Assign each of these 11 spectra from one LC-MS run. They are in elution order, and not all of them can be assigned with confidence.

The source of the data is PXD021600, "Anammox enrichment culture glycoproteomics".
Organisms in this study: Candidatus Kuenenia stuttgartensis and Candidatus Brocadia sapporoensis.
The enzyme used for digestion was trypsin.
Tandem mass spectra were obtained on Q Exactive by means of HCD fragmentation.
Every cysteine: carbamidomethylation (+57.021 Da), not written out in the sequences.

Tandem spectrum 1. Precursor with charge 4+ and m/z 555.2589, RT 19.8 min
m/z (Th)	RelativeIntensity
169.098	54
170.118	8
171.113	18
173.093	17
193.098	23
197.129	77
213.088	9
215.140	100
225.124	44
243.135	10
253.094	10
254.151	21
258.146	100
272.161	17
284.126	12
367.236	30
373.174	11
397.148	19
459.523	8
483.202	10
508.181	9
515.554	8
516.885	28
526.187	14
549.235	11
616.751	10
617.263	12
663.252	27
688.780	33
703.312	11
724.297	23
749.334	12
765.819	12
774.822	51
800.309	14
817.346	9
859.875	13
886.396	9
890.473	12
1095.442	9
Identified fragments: 258.146 y(3) | 373.174 y(4) | 284.126 y(6)^2 | 817.346 y(16)^2 | 243.135 b(2) | 549.235 y(6)-H2O | 225.124 b(2)-H2O | 215.140 a(2) | 272.161 a(3) | 397.148 int SGHD
Best match: ELGITAGSHSAHHHESGHDPAA, 0.60

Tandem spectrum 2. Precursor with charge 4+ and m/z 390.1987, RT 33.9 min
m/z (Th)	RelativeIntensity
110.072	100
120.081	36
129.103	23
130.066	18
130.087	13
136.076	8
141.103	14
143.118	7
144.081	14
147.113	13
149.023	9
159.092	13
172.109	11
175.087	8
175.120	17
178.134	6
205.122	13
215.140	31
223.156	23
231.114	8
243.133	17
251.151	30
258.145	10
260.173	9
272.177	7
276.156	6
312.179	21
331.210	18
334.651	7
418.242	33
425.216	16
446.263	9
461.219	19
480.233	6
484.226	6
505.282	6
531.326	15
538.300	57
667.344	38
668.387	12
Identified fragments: 260.173 y(2) | 331.210 y(3) | 418.242 y(4) | 531.326 y(5) | 668.387 y(6) | 251.151 b(2) | 172.109 y(1)-NH3 | 223.156 a(2) | 110.072 imm. H | 159.092 imm. W
Best match: HLWDSNHHLSAAR[+14.0157], 0.80

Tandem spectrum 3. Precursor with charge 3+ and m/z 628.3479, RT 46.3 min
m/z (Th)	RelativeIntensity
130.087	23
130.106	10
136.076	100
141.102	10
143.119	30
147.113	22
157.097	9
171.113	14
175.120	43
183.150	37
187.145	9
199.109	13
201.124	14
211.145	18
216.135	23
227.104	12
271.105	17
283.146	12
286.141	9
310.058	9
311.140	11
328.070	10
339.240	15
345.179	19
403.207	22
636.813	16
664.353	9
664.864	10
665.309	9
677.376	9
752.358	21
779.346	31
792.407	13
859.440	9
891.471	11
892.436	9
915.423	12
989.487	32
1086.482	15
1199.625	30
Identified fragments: 175.120 y(1) | 403.207 y(3) | 665.309 y(5) | 779.346 y(6) | 892.436 y(7) | 989.487 y(8) | 1199.625 y(10) | 216.135 b(2) | 345.179 b(3) | 199.109 b(2)-NH3 | 339.240 int PIK
Best match: SKEPIKPIPINFDNNR at M+1, 0.99
PTMs: none; Chemical formula: C84H136N24O25; Protein match: Cytochrome c551 peroxidase (yhjA, Q1PZY5); Residues the ladder does not order: S1-K2, P4-K6, P7-I8, F12-D13

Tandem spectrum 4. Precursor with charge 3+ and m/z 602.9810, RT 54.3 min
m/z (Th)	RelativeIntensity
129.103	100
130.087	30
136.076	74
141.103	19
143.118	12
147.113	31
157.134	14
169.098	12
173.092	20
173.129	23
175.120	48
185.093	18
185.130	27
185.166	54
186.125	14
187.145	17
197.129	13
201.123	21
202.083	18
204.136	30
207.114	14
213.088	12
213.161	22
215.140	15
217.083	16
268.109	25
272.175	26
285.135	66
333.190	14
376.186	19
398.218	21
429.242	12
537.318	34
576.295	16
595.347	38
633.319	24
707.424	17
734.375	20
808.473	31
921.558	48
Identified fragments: 147.113 y(1) | 204.136 y(2) | 376.186 y(4) | 576.295 y(6) | 633.319 y(7) | 734.375 y(8) | 213.161 b(2) | 429.242 b(4) | 129.103 y(1)-H2O | 130.087 y(1)-NH3 | 186.125 y(2)-H2O | 185.166 a(2)
Best match: IVDTITTEAQTGSIGDGK at M+1, 0.90
PTMs: none; Chemical formula: C75H128N20O31; Protein match: Regulatory protein P-II for glutamine synthetase (nrp, Q1PX08); Residues the ladder does not order: I1-V2, D3-T4, I5-Q10, S13-I14, G15-D16

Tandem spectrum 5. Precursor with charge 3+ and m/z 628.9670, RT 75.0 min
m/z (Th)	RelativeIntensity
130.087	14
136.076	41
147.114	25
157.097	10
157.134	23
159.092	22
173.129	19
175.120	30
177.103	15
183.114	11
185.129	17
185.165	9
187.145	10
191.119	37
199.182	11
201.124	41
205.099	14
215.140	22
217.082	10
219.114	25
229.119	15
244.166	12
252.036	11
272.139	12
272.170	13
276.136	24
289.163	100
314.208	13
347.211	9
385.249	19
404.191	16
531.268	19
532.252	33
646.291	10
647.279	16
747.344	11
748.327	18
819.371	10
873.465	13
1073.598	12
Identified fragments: 175.120 y(1) | 289.163 y(2) | 404.191 y(3) | 532.252 y(5) | 647.279 y(6) | 748.327 y(7) | 819.371 y(8) | 219.114 b(2) | 276.136 b(3) | 272.139 y(2)-NH3 | 191.119 a(2) | 157.097 int GV | 173.129 int TV-CO | 177.103 int FG-CO | 183.114 int TV-H2O | 201.124 int TV | 205.099 int FG | 217.082 int TD | 229.119 int VE
Best match: AFGVEGTTVGFATDGAN[+0.9840]NR, 0.98
PTMs: deamidation on N17; Chemical formula: C80H121N23O30; Residues the ladder does not order: A1-F2, V4-F11, G15-A16

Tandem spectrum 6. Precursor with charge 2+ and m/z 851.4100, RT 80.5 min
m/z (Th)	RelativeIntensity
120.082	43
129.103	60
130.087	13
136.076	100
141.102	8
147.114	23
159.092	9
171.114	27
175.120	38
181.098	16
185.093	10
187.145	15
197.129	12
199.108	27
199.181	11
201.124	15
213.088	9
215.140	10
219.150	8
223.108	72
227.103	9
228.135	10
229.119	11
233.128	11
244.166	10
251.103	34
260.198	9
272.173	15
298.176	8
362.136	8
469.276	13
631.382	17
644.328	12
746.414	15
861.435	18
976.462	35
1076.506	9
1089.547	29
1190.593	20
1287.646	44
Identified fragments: 175.120 y(1) | 631.382 y(5) | 746.414 y(6) | 861.435 y(7) | 976.462 y(8) | 1089.547 y(9) | 1190.593 y(10) | 1287.646 y(11) | 644.328 y(11)^2 | 251.103 b(2) | 223.108 a(2) | 171.114 int PT-CO | 181.098 int PT-H2O | 187.145 int TI-CO | 197.129 int TI-H2O | 199.108 int PT | 201.124 int ID-CO | 215.140 int TI | 229.119 int ID | 136.076 imm. Y
Best match: SYYPTIDDDEITIR at M+1, 0.99
PTMs: none; Chemical formula: C75H113N17O28; Protein match: ATP phosphoribosyltransferase (hisG, Q1Q1F2); Residues the ladder does not order: S1-Y2, E10-I13

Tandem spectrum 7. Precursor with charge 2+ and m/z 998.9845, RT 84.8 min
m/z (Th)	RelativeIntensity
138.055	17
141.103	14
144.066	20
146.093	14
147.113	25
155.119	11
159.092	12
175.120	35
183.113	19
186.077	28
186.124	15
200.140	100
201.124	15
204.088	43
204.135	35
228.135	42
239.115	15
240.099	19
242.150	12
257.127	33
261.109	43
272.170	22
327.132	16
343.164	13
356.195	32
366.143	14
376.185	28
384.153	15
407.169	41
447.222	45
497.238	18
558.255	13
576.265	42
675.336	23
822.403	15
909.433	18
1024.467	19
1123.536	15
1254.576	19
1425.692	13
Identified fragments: 147.113 y(1) | 204.135 y(2) | 376.185 y(4) | 447.222 y(5) | 576.265 y(6) | 675.336 y(7) | 822.403 y(8) | 909.433 y(9) | 1024.467 y(10) | 1123.536 y(11) | 1254.576 y(12) | 228.135 b(2) | 356.195 b(3) | 186.124 y(2)-H2O | 558.255 y(6)-H2O | 200.140 a(2) | 242.150 int IQ | 257.127 int QQ
Best match: NIQQSGLMVDSFVEAGDGK at M+2, 0.98
PTMs: none; Chemical formula: C84H135N23O31S; Protein match: Chemotaxis protein CheY-like protein (cheY, Q1PXM5); Residues the ladder does not order: N1-I2, Q4-L7, G16-D17

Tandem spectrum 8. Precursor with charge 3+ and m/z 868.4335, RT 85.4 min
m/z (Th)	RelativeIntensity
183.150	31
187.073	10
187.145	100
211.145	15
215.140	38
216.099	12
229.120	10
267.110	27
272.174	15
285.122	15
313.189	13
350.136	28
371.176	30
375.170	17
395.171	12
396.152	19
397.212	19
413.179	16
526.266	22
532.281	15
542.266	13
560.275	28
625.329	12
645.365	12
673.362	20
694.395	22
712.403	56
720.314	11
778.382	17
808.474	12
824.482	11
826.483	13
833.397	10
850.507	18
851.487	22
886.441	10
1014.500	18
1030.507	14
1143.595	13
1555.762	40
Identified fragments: 285.122 y(2) | 413.179 y(3) | 526.266 y(4) | 625.329 y(5) | 886.441 y(7) | 1014.500 y(9) | 1555.762 y(14) | 778.382 y(14)^2 | 215.140 b(2) | 375.170 b(3) | 267.110 y(2)-H2O | 395.171 y(3)-H2O | 396.152 y(3)-NH3 | 1030.507 b(19)-NH3^2 | 187.145 a(2) | 183.150 int PI-CO | 187.073 int GE | 211.145 int PI | 313.189 int PSK | 350.136 int GEY | 371.176 int LCP | 397.212 int PIGE | 560.275 int PIGEY | 673.362 int PIGEYI
Best match: TLCPIGEYIPSKNDGANFVIQEH at M+1, 0.90
PTMs: only the fixed ones; Chemical formula: C115H176N30O37S; Protein match: Uncharacterized protein (KsCSTR_47000, Q1PW34); Residues the ladder does not order: T1-L2, P4-I9, P10-D14, G15-A16, N17-F18, E22-H23

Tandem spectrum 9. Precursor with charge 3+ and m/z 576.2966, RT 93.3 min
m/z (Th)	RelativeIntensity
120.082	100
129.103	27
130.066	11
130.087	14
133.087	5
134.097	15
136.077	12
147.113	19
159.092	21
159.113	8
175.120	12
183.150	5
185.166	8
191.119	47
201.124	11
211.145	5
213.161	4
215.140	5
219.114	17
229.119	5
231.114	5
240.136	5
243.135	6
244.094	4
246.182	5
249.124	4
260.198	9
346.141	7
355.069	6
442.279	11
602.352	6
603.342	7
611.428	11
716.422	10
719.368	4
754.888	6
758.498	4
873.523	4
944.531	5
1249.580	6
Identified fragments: 147.113 y(1) | 260.198 y(2) | 602.352 y(5) | 719.368 y(13)^2 | 754.888 y(14)^2 | 219.114 b(2) | 129.103 y(1)-H2O | 130.087 y(1)-NH3 | 191.119 a(2) | 185.166 int LV-CO | 201.124 int VE-CO | 213.161 int LV | 215.140 int EI-CO | 229.119 int VE | 243.135 int EI | 244.094 int NE | 120.082 imm. F
Best match: AFASVEEANALVNEIK + a sodium ion in place of a proton (+21.982 Da) (site open), 0.40

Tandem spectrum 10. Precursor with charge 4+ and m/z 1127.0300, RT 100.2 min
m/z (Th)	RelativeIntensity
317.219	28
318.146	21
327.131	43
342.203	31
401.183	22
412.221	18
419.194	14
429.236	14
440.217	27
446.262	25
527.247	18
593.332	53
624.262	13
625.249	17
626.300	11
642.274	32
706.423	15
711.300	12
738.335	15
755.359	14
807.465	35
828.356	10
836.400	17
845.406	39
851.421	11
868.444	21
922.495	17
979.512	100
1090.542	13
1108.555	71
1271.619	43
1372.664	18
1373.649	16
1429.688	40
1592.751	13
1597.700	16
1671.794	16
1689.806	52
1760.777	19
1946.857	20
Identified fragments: 317.219 y(3) | 446.262 y(4) | 593.332 y(5) | 807.465 y(7) | 922.495 y(8) | 979.512 y(9) | 1108.555 y(10) | 1271.619 y(11) | 1372.664 y(12) | 1429.688 y(13) | 1592.751 y(14) | 1689.806 y(15) | 845.406 y(15)^2 | 342.203 b(3) | 429.236 b(4) | 755.359 b(7) | 868.444 b(8) | 1090.542 y(10)-H2O | 1671.794 y(15)-H2O | 836.400 y(15)-H2O^2 | 738.335 b(7)-NH3 | 851.421 b(8)-NH3 | 318.146 int PYG | 327.131 int PDN | 419.194 int PYGT | 440.217 int PDNI | 711.300 int PYGTYE
Best match: LIDSPDNIWYTDDKDKETSQYGTGAPYGTYEGDTIFEVAK at M+2, 0.90
PTMs: none; Chemical formula: C201H292N46O72; Protein match: Nitrite oxidoreductase subunit B (narH, Q1PZD5); Residues the ladder does not order: L1-D3, P5-N7, W9-A25, T34-I35, V38-K40

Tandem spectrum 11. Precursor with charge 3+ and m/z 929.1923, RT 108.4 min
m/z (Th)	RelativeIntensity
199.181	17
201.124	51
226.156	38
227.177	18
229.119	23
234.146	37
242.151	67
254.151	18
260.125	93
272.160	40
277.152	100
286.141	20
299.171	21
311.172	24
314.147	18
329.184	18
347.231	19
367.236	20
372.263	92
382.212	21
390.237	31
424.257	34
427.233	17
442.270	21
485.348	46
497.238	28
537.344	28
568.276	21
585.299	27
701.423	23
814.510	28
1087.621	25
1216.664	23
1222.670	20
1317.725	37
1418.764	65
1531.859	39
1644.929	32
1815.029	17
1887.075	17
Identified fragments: 372.263 y(3) | 485.348 y(4) | 701.423 y(6) | 814.510 y(7) | 1087.621 y(9) | 1216.664 y(10) | 1317.725 y(11) | 1418.764 y(12) | 1531.859 y(13) | 1644.929 y(14) | 1815.029 y(16) | 272.160 b(3) | 585.299 b(6) | 254.151 b(3)-H2O | 382.212 b(4)-H2O | 497.238 b(5)-NH3 | 568.276 b(6)-NH3 | 199.181 int IL-CO | 201.124 int IS | 226.156 int PK | 227.177 int IL | 229.119 int DI | 242.151 int LQ | 299.171 int NAI | 314.147 int QNA | 329.184 int SIAG | 427.233 int ALQN
Best match: SALQNAISIAGILLTTECIITDIPKK at M+2, 0.80; SALQN[+0.9840]AISIAGILLTTECIITDIPKK at M+1, 0.15